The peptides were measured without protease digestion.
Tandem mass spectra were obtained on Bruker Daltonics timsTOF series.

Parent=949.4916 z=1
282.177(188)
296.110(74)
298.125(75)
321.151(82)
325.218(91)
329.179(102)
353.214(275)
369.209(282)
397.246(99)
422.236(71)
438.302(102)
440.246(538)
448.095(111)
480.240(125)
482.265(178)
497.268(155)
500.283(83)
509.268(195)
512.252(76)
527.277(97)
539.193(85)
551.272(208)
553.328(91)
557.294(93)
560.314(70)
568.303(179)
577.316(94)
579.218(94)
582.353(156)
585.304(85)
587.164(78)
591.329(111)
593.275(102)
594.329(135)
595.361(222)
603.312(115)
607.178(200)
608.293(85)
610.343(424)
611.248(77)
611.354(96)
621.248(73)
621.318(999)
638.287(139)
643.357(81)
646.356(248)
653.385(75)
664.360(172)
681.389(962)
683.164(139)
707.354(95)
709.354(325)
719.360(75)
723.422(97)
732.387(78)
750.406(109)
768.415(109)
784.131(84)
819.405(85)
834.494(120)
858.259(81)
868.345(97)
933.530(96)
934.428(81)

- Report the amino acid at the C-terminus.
  Tyrosine, i.e. Y.

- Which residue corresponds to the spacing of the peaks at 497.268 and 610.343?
  Delta = 113.075; match: leucine or isoleucine (L/I) (residue mass 113.084).

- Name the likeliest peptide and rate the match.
  LQSPALASY
Probability: 0.99

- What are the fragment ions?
  - 282.177: int. PAL
- 329.179: b3+
- 353.214: int. PALA
- 369.209: int. SPAL
- 440.246: int. PALAS
- 480.240: b5-NH3+
- 497.268: b5+
- 582.353: a6+
- 603.312: y6-H2O+
- 610.343: b6+
- 611.354: b6+ iso1
- 621.318: y6+
- 653.385: a7+
- 664.360: b7-NH3+
- 681.389: b7+
- 750.406: b8-H2O+
- 768.415: b8+

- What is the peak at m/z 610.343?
  At m/z 610.343: b6+, corresponding to the first 6 residues (LQSPAL), charge 1+.

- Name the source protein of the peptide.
  Transmembrane protein 115 (TMEM115, Q12893), residues 186 to 194.

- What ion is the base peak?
  m/z 621.318 is due to y6+, that is, the last 6 residues (PALASY), charge 1+.

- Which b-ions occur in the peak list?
  b3, b5, b6, b7 and b8.